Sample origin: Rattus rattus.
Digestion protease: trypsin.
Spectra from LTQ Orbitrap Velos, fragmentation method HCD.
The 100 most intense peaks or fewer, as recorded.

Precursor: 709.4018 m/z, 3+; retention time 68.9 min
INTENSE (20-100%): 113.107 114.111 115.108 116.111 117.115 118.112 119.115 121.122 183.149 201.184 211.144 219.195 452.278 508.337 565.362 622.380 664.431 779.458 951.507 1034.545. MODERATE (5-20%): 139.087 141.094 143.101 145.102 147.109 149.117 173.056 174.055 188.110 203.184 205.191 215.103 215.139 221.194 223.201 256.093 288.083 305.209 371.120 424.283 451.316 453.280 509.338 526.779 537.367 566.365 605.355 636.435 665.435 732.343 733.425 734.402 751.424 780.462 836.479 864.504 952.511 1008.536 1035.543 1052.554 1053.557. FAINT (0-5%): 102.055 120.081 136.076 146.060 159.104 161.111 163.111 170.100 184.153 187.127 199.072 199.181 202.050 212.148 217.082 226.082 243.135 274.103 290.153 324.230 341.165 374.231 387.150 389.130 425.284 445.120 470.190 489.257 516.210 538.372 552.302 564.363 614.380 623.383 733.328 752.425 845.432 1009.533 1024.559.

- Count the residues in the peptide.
  The peptide is 14 residues long.

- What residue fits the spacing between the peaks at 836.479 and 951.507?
  Gap 115.028: aspartate (D), residue mass 115.027.

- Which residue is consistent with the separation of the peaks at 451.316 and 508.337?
  Gap: 57.021 | Match: glycine (G) | Residue mass: 57.021

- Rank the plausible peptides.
  [iTRAQ8plex]-FIVDGDTPLIENGK[iTRAQ8plex] (99%)

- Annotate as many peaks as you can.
  102.06: immonium E
113.11: reporter ion
114.11: reporter ion
115.11: reporter ion
116.11: reporter ion
117.12: reporter ion
118.11: reporter ion
119.12: reporter ion
121.12: reporter ion
173.06: int. DG
183.15: int. PL-CO
184.15: int. PL-CO+i
199.07: int. DT-H2O
211.14: int. PL
212.15: int. PL+i
215.10: int. VD
215.14: int. IE-CO
217.08: int. DT
243.14: int. IE
256.09: int. GDT-H2O
274.10: int. GDT
288.08: int. DGD
305.21: intact tag
324.23: int. PLI
387.15: int. VDGD
389.13: int. DGDT
424.28: a1
425.28: a1+i
451.32: y1
452.28: b1
453.28: b1+i
508.34: y2
509.34: y2+i
537.37: a2
538.37: a2+i
565.36: b2
566.37: b2+i
605.36: y3-NH3
622.38: y3
623.38: y3+i
636.44: a3
664.43: b3
665.44: b3+i
734.40: y4-NH3
751.42: y4
752.43: y4+i
779.46: b4
780.46: b4+i
836.48: b5
864.50: y5
951.51: b6
952.51: b6+i
1024.56: a7
1034.55: b7-H2O
1035.54: b7-H2O+i
1052.55: b7
1053.56: b7+i